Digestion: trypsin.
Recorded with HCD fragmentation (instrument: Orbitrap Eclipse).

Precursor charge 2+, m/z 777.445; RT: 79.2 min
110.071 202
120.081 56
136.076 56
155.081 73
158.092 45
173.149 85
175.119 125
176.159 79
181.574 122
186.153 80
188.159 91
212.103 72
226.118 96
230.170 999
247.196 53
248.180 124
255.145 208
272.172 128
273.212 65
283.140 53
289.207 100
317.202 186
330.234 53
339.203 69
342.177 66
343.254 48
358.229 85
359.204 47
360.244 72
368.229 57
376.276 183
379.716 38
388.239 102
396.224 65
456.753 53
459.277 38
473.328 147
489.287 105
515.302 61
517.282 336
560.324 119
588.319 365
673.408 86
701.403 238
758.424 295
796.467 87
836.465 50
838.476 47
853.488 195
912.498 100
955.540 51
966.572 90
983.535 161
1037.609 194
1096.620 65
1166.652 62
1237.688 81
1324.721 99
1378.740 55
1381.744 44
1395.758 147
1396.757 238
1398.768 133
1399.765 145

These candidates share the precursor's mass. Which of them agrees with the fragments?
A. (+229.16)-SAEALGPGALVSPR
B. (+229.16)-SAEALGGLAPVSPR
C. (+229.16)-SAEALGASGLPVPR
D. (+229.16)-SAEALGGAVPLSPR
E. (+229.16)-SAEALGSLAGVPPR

(+229.16)-SAEALGPGALVSPR, candidate A. Matched ions (b and y): 18 for A, 16 for B, 14 for C, 15 for D and 14 for E.

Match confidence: 0.99
Interpreted peaks: 230.170 -> whole tag, 588.319 -> b4, 517.282 -> b3, 758.424 -> b6, 701.403 -> b5, 255.145 -> y2-NH3, 853.488 -> y9, 1037.609 -> y11, 317.202 -> b1, 983.535 -> b9, 272.172 -> y2, 175.119 -> y1, 560.324 -> a4, 489.287 -> a3, 388.239 -> b2, 289.207 -> a1, 912.498 -> b8, 226.118 -> internal PGA, 966.572 -> y10, 796.467 -> y8, 673.408 -> a5, 1237.688 -> y13, 155.081 -> internal GP, 212.103 -> internal GPG, 360.244 -> a2, 339.203 -> internal ALGP, 342.177 -> y3-NH3, 1096.620 -> b10, 1166.652 -> y12, 283.140 -> internal GPGA, 955.540 -> a9, 836.465 -> y9-NH3, 359.204 -> y3, 158.092 -> y1-NH3